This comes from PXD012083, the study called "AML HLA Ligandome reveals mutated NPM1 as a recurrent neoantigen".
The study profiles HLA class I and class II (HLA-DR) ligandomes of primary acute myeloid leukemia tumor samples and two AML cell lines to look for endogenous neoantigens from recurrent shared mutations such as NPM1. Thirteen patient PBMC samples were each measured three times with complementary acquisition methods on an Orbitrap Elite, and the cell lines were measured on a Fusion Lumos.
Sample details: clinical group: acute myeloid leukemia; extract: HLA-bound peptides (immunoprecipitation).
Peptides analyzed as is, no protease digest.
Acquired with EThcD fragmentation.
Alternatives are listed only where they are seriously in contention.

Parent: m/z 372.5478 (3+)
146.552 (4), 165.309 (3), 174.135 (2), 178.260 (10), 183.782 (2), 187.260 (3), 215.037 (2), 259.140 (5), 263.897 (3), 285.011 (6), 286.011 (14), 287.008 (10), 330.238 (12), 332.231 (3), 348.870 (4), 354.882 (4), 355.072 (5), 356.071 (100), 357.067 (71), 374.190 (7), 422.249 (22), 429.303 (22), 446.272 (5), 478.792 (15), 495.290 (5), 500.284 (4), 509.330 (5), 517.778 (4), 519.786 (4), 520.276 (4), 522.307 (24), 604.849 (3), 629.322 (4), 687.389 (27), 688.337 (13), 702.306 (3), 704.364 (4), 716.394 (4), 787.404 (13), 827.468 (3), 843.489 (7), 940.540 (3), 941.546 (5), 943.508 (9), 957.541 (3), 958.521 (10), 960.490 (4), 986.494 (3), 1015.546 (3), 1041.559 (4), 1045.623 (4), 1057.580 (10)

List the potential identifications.
RRVEERLSA
P(correct): 99%

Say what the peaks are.
| m/z | ion |
|---|---|
| 687.389 | c5 |
| 522.307 | c8(2+) |
| 422.249 | c6(2+) |
| 429.303 | c3 |
| 478.792 | c7(2+) |
| 688.337 | z6 |
| 787.404 | z7 |
| 330.238 | c2 |
| 943.508 | z8 |
| 843.489 | c6 |
| 446.272 | y4 |
| 704.364 | y6 |
| 174.135 | c1 |

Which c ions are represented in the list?
c1, c2, c3, c5, c6, c7 and c8.

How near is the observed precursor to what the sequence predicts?
The mass error is +0.8 ppm, as the calculated m/z is 372.5475.